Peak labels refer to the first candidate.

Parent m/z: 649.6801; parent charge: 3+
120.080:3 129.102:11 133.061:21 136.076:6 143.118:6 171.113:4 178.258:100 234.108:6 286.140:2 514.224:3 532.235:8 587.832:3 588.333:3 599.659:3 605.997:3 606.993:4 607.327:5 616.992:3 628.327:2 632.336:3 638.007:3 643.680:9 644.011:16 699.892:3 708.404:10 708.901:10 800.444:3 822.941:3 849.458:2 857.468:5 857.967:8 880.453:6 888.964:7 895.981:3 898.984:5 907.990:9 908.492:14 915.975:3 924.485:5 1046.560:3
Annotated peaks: y1 +N 133.061, y2 +T 234.108, y6 532.235, y16²⁺ 888.964, y17²⁺ +A 924.485, b2 +VA 171.113, b3 +D 286.140, b9 1046.560, b10²⁺ +K 587.832, b12²⁺ +IQ 708.404, b14²⁺ +PS 800.444, b16²⁺ +GG 857.468, b17²⁺ +T 907.990, y6-H2O 514.224, y15-NH3²⁺ 822.941, y16-NH3²⁺ 880.453, y17-NH3²⁺ 915.975, b12-NH3²⁺ 699.892, b17-H2O²⁺ 898.984, a2 143.118, p-H2O³⁺ 643.680, p-NH3³⁺ 644.011, Y immonium 136.076, b10²⁺ 13C 588.333, b12²⁺ 13C 708.901, b16²⁺ 13C 857.967, b17²⁺ 13C 908.492
Interpretation: VADAKRYIEKIQPSGGTN
How sure: very high
Not ruled out: none
PTMs: none
Chemical formula: C84H139N25O28
Matched intensity: 55%
Backbone bonds with an ion: 9 of 17
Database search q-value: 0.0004
Taxon: Homo sapiens
Measured neutral mass: 1946.018 Da

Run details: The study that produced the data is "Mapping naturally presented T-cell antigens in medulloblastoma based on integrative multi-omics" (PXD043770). Sample: Homo sapiens. These are peptides measured without any protease digest. Mass spectrometer Orbitrap Fusion Lumos, fragmentation HCD.